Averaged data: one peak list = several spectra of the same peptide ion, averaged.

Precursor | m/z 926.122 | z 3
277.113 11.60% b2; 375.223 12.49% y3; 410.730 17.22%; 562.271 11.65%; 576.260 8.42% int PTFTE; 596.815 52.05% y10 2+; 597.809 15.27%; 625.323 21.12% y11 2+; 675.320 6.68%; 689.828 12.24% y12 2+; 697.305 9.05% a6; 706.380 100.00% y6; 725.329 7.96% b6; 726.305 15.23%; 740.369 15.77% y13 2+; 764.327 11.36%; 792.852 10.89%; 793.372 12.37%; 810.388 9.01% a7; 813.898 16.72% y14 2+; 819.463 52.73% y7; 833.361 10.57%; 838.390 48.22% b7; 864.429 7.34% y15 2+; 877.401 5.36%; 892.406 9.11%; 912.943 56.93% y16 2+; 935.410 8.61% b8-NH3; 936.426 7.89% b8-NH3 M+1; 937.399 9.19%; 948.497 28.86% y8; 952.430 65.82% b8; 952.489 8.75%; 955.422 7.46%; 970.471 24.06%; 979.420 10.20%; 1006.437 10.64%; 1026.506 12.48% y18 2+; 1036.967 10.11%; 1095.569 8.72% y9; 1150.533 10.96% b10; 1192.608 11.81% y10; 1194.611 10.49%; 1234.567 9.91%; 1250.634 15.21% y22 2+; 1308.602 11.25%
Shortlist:
  FEYDGILNPTFTEGPFELPFSSIR - 99%
Theoretical neutral mass: 2775.3432 Da
Explained intensity: 72%
Bond coverage: 15 of 23

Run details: Organism(s): Zea mays. MS2 fragmentation method: CID.